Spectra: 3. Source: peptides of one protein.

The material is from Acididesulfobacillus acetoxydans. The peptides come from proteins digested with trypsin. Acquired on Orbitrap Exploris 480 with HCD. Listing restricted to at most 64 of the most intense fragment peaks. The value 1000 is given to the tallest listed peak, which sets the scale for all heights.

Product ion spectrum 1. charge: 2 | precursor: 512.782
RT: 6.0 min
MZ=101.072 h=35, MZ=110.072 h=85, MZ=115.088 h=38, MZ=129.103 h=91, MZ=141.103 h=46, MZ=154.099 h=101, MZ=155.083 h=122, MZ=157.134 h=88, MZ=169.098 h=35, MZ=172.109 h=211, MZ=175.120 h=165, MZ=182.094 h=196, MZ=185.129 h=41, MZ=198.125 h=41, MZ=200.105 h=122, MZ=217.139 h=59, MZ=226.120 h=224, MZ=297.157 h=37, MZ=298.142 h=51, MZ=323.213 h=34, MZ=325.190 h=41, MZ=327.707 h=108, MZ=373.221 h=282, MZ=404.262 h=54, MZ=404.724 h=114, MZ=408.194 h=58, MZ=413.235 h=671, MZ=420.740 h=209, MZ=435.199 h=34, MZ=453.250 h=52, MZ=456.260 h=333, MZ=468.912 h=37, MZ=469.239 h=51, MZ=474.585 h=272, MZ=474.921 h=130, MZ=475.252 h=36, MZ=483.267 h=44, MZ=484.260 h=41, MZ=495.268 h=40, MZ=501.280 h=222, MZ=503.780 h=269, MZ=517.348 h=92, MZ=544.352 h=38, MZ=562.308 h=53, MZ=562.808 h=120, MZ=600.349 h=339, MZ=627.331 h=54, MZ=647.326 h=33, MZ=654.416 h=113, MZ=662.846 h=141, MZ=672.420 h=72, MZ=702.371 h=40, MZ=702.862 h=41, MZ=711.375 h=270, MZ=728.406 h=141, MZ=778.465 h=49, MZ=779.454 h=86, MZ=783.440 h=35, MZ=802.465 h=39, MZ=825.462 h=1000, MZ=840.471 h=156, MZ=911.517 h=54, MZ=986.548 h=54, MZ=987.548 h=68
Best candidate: QAPQVQPTR 99%
Labelled peaks: {"y7": 825.462, "y7^2": 413.235, "y5": 600.349, "y3": 373.221, "y6-NH3": 711.375, "p-H2O^2": 503.780, "PQ internal": 226.120, "y4": 501.280, "a2": 172.109, "b2-H2O": 182.094, "y1": 175.120, "y6": 728.406, "b2": 200.105, "y7-NH3^2": 404.724, "b4-NH3": 408.194, "PQVQ internal": 453.250, "AP-CO internal": 141.103, "y4-H2O": 483.267, "PQV internal": 325.190, "PQ-CO internal": 198.125, "b3": 297.157, "AP internal": 169.098, "a1": 101.072}

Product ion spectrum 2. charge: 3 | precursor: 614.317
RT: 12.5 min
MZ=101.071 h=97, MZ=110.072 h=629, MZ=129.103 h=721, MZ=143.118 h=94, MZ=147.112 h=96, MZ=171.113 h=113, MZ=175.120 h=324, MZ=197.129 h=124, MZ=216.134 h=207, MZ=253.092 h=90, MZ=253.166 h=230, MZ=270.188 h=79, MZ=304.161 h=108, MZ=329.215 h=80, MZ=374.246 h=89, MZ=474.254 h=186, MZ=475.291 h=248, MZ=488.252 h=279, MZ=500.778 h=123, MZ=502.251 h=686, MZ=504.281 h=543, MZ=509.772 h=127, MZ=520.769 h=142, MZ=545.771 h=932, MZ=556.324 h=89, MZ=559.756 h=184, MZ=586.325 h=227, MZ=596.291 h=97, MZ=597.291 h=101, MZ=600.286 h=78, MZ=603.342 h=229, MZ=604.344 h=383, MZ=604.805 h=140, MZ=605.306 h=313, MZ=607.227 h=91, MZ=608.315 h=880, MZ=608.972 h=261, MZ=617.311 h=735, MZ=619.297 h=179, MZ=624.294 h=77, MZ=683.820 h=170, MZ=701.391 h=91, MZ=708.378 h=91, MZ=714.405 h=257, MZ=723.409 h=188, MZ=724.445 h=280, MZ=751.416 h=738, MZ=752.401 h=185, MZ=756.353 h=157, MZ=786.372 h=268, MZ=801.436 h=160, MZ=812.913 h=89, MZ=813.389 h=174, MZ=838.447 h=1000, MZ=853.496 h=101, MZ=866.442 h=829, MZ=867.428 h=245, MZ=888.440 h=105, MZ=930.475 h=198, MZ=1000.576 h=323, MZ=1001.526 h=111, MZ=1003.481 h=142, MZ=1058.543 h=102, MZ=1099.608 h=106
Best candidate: LRPNIEDHDFETKAR 99%
Labelled peaks: {"b7": 838.447, "b9^2": 545.771, "p-H2O^3": 608.315, "y7": 866.442, "y6": 751.416, "y8^2": 502.251, "imm H": 110.072, "y5": 604.344, "y1": 175.120, "b8^2": 488.252, "y13^2": 786.372, "y4": 475.291, "b2-NH3": 253.166, "y5-H2O": 586.325, "b6": 723.409, "y9^2": 559.756, "b10^2": 619.297, "b11^2": 683.820, "y8": 1003.481, "DH internal": 253.092, "y3": 374.246, "b2": 270.188, "y10^2": 624.294}

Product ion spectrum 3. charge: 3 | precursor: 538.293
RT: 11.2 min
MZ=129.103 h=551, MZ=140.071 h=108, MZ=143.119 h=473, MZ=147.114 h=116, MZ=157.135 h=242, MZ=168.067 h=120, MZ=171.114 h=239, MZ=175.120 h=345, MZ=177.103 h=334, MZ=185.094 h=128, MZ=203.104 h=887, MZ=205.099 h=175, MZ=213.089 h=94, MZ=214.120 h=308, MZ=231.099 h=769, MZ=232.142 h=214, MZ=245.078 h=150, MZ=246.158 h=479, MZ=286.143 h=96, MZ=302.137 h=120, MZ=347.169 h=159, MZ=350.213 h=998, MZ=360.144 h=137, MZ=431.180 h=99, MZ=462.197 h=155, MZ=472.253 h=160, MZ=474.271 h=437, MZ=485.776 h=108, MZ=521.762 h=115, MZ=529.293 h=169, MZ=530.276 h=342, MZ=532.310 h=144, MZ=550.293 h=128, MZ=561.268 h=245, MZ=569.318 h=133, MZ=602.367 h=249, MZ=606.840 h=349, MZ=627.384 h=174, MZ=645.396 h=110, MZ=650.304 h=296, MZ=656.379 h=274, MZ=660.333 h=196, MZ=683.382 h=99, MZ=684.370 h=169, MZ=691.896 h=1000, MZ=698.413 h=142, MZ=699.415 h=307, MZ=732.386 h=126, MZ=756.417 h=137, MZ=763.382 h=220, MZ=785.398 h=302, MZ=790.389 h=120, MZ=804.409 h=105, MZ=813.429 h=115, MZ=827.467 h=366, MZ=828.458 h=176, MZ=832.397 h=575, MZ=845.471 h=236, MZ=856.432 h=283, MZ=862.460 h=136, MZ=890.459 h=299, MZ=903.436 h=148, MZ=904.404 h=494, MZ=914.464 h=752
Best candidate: TEAVIERDPKLEGR 90%
Labelled peaks: {"y12^2": 691.896, "y6^2": 350.213, "a2": 203.104, "b2": 231.099, "b8": 914.464, "y4": 474.271, "y10^2": 606.840, "y1": 175.120, "y6": 699.415, "y11^2": 656.379, "y5": 602.367, "y2": 232.142, "y13^2": 756.417, "b3": 302.137, "y8^2": 485.776, "y12-NH3^2": 683.382, "b2-H2O": 213.089}
Further peaks fit a co-eluting peptide: AVDEVVDGDR (2+), giving b2 171.114, b3 286.143, y3 347.169, y4 462.197, y5 561.268, y6 660.333, y8 904.404

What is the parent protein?
Translation initiation factor IF-3 (infC, A0A8S0XAJ7).

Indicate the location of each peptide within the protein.
LRPNIEDHDFETKAR (75-89), TEAVIERDPKLEGR (131-144), QAPQVQPTR (177-185).

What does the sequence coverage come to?
The sequence coverage is 38 of 188 residues, equal to 20%.